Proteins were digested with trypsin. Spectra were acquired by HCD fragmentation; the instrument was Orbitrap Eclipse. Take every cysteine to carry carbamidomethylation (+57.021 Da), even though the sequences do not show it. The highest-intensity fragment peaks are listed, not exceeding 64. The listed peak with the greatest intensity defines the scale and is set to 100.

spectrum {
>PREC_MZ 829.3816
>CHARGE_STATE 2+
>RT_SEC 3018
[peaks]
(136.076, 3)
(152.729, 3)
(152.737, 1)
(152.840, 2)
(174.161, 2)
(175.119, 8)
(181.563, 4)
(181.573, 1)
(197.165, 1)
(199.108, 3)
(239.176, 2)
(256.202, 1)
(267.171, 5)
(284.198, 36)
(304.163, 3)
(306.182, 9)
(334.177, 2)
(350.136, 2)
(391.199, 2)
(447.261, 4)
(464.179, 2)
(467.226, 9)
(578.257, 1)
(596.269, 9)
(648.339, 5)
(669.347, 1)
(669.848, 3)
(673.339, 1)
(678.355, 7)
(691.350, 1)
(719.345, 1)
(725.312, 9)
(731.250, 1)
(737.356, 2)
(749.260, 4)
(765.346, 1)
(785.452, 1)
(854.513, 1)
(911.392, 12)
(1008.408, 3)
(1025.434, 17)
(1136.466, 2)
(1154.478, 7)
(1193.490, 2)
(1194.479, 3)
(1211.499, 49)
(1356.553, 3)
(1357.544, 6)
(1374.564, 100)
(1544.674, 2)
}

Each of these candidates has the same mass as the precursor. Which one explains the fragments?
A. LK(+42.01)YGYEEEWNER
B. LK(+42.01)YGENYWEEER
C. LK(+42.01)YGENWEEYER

Answer: C

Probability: 0.99
Ion assignments:
136.076 immonium Y
175.119 y1
256.202 a2
267.171 b2-NH3
284.198 b2
304.163 y2
306.182 int(K(+42.01)Y-CO)
334.177 int(K(+42.01)Y)
350.136 int(YGE)
391.199 int(K(+42.01)YG)
447.261 b3
464.179 int(YGEN)
467.226 y3
578.257 y4-H2O
596.269 y4
725.312 y5
911.392 y6
1008.408 y7-NH3
1025.434 y7
1136.466 y8-H2O
1154.478 y8
1193.490 y9-H2O
1194.479 y9-NH3
1211.499 y9
1356.553 y10-H2O
1357.544 y10-NH3
1374.564 y10
1544.674 y11